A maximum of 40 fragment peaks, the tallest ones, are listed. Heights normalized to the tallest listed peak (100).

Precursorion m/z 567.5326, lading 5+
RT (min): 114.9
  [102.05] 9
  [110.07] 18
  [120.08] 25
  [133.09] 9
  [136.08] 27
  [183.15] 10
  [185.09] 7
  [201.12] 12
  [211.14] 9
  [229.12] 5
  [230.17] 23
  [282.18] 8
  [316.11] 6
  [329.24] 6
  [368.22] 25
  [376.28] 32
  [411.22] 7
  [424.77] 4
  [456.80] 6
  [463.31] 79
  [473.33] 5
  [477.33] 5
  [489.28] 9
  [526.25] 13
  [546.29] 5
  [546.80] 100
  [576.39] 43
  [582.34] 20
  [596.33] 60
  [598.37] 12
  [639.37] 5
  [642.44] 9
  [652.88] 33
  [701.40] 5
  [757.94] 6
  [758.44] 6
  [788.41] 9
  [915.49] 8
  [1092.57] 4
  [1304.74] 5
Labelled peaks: 376.28 [y(1)+ +K[TMT6plex]], 463.31 [y(2)+ +S], 576.39 [y(3)+ +L], 329.24 [b(1)+ +[TMT6plex]-V], 598.37 [b(4)+ +PTA], 368.22 [b(5)++ +H], 424.77 [b(6)++ +L], 489.28 [b(7)++ +E], 546.80 [b(8)++ +D], 596.33 [b(9)++ +V], 1304.74 [b(10)+ +L], 652.88 [b(10)++], 701.40 [b(11)++ +P], 757.94 [b(12)++ +L], 915.49 [b(15)++ +AED], 183.15 [internal LP-CO], 201.12 [internal LS], 211.14 [internal LP], 229.12 [internal DI], 282.18 [internal PLA], 316.11 [internal AED], 411.22 [internal PLAE], 526.25 [internal PLAED], 102.05 [Imm-E], 110.07 [Imm-H], 230.17 [whole tag], 758.44 [b(12)++ iso1]
Likeliest peptide: [TMT6plex]-VPTAHLEDVLPLAEDITTILSK[TMT6plex] (0.99)
Theoretical neutral mass: 2832.6254 Da
Measured neutral mass: 2832.627 Da
Residues whose order the peaks leave open: P2-A4, A13-D15, I16-I19

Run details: Taxon: Bos taurus. Serum proteins (35 µg) reduced with DTT, alkylated with iodoacetamide, acetone-precipitated, trypsin-digested, TMT sixplex labelled with pooled internal standard; nanoLC on C18 50 cm column, 120 min gradient, Q Exactive DDA. Conditions of this sample: material: serum; time: 12-24 h after calving; mixed groups: retained placenta and physiologic puerperium samples plus pooled internal standard. Digestion of the proteins employed trypsin. Acquisition instrument: Q Exactive.